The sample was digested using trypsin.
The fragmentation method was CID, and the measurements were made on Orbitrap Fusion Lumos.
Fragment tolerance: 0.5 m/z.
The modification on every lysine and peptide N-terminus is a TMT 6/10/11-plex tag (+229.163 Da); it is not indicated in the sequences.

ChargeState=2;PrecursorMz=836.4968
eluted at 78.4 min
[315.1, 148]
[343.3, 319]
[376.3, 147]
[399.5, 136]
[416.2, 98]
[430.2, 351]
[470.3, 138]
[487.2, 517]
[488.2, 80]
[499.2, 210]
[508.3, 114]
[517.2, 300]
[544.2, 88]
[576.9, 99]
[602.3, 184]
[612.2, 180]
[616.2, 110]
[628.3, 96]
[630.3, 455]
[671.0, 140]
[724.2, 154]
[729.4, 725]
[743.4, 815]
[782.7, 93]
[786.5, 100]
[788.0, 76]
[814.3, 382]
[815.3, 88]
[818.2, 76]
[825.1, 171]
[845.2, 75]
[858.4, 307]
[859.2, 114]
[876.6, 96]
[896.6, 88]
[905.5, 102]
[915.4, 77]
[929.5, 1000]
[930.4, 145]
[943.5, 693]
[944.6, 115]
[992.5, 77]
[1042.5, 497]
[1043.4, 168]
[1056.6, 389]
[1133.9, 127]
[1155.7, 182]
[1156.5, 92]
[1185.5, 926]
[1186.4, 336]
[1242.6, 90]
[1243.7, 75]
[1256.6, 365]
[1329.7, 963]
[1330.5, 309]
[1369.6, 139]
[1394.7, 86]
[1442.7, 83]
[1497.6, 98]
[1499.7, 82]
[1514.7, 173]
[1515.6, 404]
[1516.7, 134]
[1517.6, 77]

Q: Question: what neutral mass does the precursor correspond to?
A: Applying (m/z − 1.00728) × 2 yields 1670.979 Da.

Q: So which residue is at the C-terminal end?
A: The residue is arginine (R).

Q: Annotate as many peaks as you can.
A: 416.2 y3 +IQR; 487.2 y4 +A; 616.2 y5 +E; 729.4 y6 +L; 858.4 y7 +E; 929.5 y8 +A; 1042.5 y9 +L; 1155.7 y10 +L; 1242.6 y11 +S; 1329.7 y12 +S; 343.3 b1 +I; 430.2 b2 +S; 517.2 b3 +S; 630.3 b4 +L; 743.4 b5 +L; 943.5 b7 +AE; 1056.6 b8 +L; 1185.5 b9 +E; 1256.6 b10 +A; 1369.6 b11 +I; 470.3 y4-NH3; 499.2 b3-H2O; 612.2 b4-H2O; 315.1 a1; 602.3 a4; 915.4 a7; 488.2 y4 isotope; 859.2 y7 isotope; 930.4 y8 isotope; 944.6 b7 isotope; 1043.4 y9 isotope; 1156.5 y10 isotope; 1186.4 b9 isotope; 1243.7 y11 isotope; 1330.5 y12 isotope

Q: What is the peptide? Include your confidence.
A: ISSLLAELEAIQR
How sure: 99%

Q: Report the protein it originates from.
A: Transcription termination factor 2 (TTF2, Q9UNY4), residues 993 to 1005.

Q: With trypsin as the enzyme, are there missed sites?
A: None present.

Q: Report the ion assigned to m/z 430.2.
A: The m/z 430.2 peak is b2, meaning the first 2 residues (IS), charge 1+.